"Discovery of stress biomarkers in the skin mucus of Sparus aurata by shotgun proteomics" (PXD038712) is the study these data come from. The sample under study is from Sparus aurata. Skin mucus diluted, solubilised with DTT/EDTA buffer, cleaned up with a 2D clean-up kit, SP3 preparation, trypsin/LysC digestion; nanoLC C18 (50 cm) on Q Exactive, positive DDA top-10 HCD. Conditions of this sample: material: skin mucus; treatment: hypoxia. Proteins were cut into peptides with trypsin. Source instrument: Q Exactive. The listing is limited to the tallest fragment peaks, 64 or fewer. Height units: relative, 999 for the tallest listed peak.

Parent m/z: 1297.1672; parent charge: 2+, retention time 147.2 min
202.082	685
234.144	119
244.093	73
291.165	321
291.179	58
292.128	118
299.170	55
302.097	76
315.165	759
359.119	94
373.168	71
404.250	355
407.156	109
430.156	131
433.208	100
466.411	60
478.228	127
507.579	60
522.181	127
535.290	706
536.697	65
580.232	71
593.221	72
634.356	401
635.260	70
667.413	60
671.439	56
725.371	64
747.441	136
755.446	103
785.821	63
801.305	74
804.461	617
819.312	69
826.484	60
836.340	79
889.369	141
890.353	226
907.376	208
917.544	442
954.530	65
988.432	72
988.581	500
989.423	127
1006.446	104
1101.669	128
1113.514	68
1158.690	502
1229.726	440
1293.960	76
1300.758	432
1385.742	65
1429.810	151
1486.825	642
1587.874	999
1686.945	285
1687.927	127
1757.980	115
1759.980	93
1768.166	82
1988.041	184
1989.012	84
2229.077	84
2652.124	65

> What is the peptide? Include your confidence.
SNLYQDDAVTGEAAGLALGLVMLGSK, almost certain, 99%

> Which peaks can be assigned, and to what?
b2: 202.082
y2: 234.144
QD internal: 244.093
y3: 291.165
YQ internal: 292.128
DDA internal: 302.097
b3: 315.165
QDD internal: 359.119
y4: 404.250
YQD internal: 407.156
QDDA internal: 430.156
b4: 478.228
YQDD internal: 522.181
y5: 535.290
y6: 634.356
y7: 747.441
y8: 804.461
b7-NH3: 819.312
b7: 836.340
b8-H2O: 889.369
b8-NH3: 890.353
b8: 907.376
y9: 917.544
b9-H2O: 988.432
y10: 988.581
b9-NH3: 989.423
b9: 1006.446
y11: 1101.669
y12: 1158.690
y13: 1229.726
y14: 1300.758
y15: 1429.810
y16: 1486.825
y17: 1587.874
y18: 1686.945
y19: 1757.980
y21: 1988.041

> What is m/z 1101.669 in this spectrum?
m/z 1101.669 is identified as y11, representing the last 11 residues (LALGLVMLGSK), charge 1+.

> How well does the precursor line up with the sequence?
Calculation gives m/z 1297.1625, hence an error of +3.6 ppm.